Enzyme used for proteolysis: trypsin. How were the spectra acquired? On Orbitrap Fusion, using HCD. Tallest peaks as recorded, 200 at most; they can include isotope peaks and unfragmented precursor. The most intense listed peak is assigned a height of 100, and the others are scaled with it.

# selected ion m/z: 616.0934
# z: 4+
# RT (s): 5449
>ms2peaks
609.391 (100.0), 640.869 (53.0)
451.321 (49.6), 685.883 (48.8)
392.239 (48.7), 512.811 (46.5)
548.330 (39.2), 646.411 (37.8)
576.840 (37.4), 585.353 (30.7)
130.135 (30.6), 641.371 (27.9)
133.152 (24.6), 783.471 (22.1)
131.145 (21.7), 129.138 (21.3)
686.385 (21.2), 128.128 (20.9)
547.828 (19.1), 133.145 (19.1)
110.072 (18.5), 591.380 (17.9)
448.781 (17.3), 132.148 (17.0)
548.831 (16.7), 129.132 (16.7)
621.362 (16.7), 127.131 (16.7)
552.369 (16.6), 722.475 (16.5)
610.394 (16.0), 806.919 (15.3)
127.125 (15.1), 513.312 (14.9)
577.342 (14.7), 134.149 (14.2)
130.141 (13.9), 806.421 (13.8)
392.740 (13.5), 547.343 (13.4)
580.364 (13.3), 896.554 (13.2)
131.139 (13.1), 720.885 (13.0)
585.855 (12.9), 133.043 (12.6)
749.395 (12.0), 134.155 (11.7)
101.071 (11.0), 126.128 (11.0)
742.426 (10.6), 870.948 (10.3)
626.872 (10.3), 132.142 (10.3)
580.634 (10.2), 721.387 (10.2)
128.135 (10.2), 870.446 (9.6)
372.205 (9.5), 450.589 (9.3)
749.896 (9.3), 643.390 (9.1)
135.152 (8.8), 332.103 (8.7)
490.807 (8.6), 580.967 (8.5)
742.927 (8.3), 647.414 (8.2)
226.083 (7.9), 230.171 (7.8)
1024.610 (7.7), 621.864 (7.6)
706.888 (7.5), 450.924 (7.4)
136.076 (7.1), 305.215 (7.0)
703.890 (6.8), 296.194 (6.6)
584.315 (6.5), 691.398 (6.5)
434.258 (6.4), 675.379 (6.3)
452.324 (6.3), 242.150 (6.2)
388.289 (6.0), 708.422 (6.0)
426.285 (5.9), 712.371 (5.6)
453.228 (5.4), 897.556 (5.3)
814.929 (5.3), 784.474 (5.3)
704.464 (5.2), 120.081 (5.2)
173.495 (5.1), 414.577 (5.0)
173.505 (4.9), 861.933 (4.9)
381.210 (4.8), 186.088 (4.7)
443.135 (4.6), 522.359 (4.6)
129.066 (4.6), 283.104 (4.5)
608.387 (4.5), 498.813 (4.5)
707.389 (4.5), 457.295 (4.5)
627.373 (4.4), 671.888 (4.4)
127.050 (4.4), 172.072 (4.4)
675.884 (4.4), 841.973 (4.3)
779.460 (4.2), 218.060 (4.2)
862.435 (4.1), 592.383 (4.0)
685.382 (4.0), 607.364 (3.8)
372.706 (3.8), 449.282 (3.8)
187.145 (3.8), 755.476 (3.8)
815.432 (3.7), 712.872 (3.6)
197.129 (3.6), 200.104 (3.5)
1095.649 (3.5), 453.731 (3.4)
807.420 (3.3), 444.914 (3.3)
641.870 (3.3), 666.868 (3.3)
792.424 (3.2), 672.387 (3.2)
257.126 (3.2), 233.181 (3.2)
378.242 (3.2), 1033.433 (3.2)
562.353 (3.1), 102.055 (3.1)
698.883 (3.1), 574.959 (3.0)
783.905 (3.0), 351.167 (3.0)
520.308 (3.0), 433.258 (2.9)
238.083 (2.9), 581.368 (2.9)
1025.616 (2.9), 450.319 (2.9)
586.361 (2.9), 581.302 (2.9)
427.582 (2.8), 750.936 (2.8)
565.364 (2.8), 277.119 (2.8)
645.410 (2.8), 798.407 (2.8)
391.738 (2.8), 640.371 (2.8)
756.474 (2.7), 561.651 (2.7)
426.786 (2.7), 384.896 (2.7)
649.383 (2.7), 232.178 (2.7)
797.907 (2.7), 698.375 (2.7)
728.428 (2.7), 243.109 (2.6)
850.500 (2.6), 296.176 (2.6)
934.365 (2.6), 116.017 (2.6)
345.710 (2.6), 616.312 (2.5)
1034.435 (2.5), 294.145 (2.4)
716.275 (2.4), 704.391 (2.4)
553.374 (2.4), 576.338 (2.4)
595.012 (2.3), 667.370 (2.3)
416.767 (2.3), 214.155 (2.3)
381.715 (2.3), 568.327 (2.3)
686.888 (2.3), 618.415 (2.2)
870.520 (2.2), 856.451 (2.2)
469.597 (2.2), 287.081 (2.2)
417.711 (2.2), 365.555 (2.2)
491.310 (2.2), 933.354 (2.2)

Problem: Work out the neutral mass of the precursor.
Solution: Using (m/z − 1.00728) × 4, the mass is 2460.344 Da.

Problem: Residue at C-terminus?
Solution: Lysine, symbol K.

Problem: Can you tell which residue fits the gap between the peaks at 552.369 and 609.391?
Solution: A gap of 57.022 fits glycine (G), residue mass 57.021.

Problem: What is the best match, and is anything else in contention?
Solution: (+304.21)-EIVHIQAGQC(+57.02)GNQIGTK(+304.21) (confidence 99%)

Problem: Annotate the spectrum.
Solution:
* 609.391 = y3
* 640.869 = b9++
* 451.321 = y1
* 392.239 = b4++
* 512.811 = b6++
* 548.330 = b7++
* 646.411 = b3
* 576.840 = b8++
* 130.135 = tag reporter
* 641.371 = b9++ M+1
* 133.152 = tag reporter
* 783.471 = b4
* 131.145 = tag reporter
* 129.138 = tag reporter
* 128.128 = tag reporter
* 133.145 = tag reporter
* 110.072 = Imm-H
* 591.380 = y3-H2O
* 448.781 = b5++
* 132.148 = tag reporter
* 548.831 = b7++ M+1
* 129.132 = tag reporter
* 127.131 = tag reporter
* 552.369 = y2
* 722.475 = y4
* 610.394 = y3 M+1
* 806.919 = b12++ M+1
* 127.125 = tag reporter
* 513.312 = b6++ M+1
* 577.342 = b8++ M+1
* 134.149 = tag reporter
* 130.141 = tag reporter
* 806.421 = b12++
* 392.740 = b4++ M+1
* 547.343 = b2
* 896.554 = b5
* 131.139 = tag reporter
* 720.885 = b10++
* 133.043 = Imm-C(cam)
* 749.395 = b11++
* 134.155 = tag reporter
* 101.071 = Imm-Q
* 126.128 = tag reporter
* 870.948 = b13++ M+1
* 132.142 = tag reporter
* 721.387 = b10++ M+1
* 128.135 = tag reporter
* 870.446 = b13++
* 749.896 = b11++ M+1
* 135.152 = tag reporter
* 332.103 = int C(+57.02)GN
* 647.414 = b3 M+1
* 1024.610 = b6
* 305.215 = tag ion
* 296.194 = y3-H2O++
* 434.258 = b1
* 452.324 = y1 M+1
* 242.150 = int IQ
* 712.371 = b10-NH3++
* 897.556 = b5 M+1
* 784.474 = b4 M+1
* 704.464 = y4-H2O
* 861.933 = b13-NH3++
* 186.088 = int GQ
* 129.066 = int AG
* 172.072 = int GN
* 218.060 = int C(+57.02)G
* 862.435 = b13-NH3++ M+1
* 592.383 = y3-H2O M+1
* 449.282 = b5++ M+1
* 755.476 = a4
* 712.872 = b10-NH3++ M+1
* 200.104 = int QA
* 1095.649 = b7
* 807.420 = b12++ M+2
* 641.870 = b9++ M+2
* 257.126 = int QAG
* 102.055 = Imm-E
* 1025.616 = b6 M+1
* 798.407 = b12-NH3++ M+1
* 756.474 = a4 M+1
* 797.907 = b12-NH3++
* 243.109 = int NQ
* 553.374 = y2 M+1
* 416.767 = y5-H2O++
* 214.155 = int IQ-CO
* 568.327 = b8-NH3++
* 618.415 = a3